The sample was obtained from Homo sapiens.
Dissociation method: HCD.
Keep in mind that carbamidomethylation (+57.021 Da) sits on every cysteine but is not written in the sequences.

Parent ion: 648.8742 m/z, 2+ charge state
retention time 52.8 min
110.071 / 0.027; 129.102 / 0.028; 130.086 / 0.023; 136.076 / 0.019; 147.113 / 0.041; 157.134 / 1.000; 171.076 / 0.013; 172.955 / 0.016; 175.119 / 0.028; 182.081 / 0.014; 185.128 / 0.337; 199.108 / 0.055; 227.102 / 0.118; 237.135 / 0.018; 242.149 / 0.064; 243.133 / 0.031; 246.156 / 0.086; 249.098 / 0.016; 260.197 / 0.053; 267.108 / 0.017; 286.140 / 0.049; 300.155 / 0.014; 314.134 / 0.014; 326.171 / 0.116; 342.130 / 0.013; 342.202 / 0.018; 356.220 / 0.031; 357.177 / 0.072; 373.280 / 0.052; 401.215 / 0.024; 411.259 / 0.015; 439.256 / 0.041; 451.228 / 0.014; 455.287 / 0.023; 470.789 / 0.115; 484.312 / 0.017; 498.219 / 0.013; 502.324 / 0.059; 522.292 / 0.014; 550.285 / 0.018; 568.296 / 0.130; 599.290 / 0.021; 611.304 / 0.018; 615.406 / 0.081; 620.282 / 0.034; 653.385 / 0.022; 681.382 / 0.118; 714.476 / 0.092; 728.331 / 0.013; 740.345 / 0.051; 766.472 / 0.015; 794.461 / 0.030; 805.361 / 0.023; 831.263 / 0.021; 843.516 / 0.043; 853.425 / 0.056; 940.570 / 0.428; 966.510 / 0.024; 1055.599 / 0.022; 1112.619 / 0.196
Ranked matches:
1. AIGDPEVLEILK [firm]
Modifications: none | Formula: C59H101N13O19 | Monoisotopic mass: 1295.7337 Da | Precursor error: +0.1 ppm | Share of listed intensity explained: 83% | Protein: Deoxyhypusine hydroxylase (DOHH, Q9BU89) | Position in protein: 97-108 | Measured neutral mass: 1295.734 Da
Fragment assignments: a2+ (157.134), y8+ (940.570), b2+ (185.128), y10+ (1112.619), int(PEVLE) (568.296), int(PE) (227.102), int(PEVLEI) (681.382), int(PEV) (326.171), y8++ (470.789), y6+ (714.476), y5+ (615.406), b4+ (357.177), b3+ (242.149), y4+ (502.324), int(PE-CO) (199.108), y2+ (260.197), y3+ (373.280), int(IGD) (286.140), y7+ (843.516), int(PEVL) (439.256), y1+ (147.113), int(LE) (243.133), int(LEI) (356.220), y1-H2O+ (129.102), y1-NH3+ (130.086), int(VLEI) (455.287), y9+ (1055.599), int(EVL) (342.202), y4-H2O+ (484.312), int(DPE) (342.130)